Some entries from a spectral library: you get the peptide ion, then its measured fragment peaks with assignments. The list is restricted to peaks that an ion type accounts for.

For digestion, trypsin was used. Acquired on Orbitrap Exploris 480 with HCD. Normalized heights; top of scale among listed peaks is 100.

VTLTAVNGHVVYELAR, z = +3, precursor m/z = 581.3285
- (136.076,10) = immonium Y
- (173.129,100) = a2+
- (175.119,7) = y1+
- (183.114,5) = b2-H2O+
- (187.145,6) = int(TL-CO)
- (197.130,5) = int(TL-H2O)
- (201.124,28) = b2+
- (215.141,10) = int(TL)
- (296.198,4) = b3-H2O+
- (493.779,3) = y8++
- (579.308,6) = y10++
- (628.847,7) = y11++
- (651.353,7) = y5+
- (664.365,9) = y12++
- (706.379,4) = y13-NH3++
- (714.888,17) = y13++
- (750.418,11) = y6+
- (762.925,3) = y14-NH3++
- (771.429,9) = y14++
- (771.930,11) = y14++ iso1
- (821.951,5) = y15++
- (849.490,9) = y7+
- (986.550,4) = y8+
- (1043.576,6) = y9+
- (1157.613,11) = y10+
Confidence: 99%

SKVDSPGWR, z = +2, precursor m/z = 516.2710
- (157.098,2) = int(SP-CO)
- (158.093,2) = y1-NH3+
- (175.120,5) = y1+
- (185.093,1) = int(SP)
- (198.125,8) = b2-H2O+
- (199.109,3) = b2-NH3+
- (215.104,1) = int(VD)
- (216.135,39) = b2+
- (282.110,2) = int(DSP-H2O)
- (287.209,2) = a3+
- (297.194,9) = b3-H2O+
- (300.120,3) = int(DSP)
- (315.204,17) = b3+
- (418.221,1) = y3+
- (430.233,6) = b4+
- (464.239,2) = y8-NH3++
- (472.754,10) = y8++
- (498.248,4) = y4-NH3+
- (507.264,4) = precursor-H2O++
- (507.764,4) = precursor-H2O++ iso1
- (584.303,2) = y5-H2O+
- (585.284,2) = y5-NH3+
- (602.307,53) = y5+
- (699.323,3) = y6-H2O+
- (700.315,1) = y6-NH3+
- (717.335,72) = y6+
- (798.391,2) = y7-H2O+
- (816.404,100) = y7+
Confidence: 99%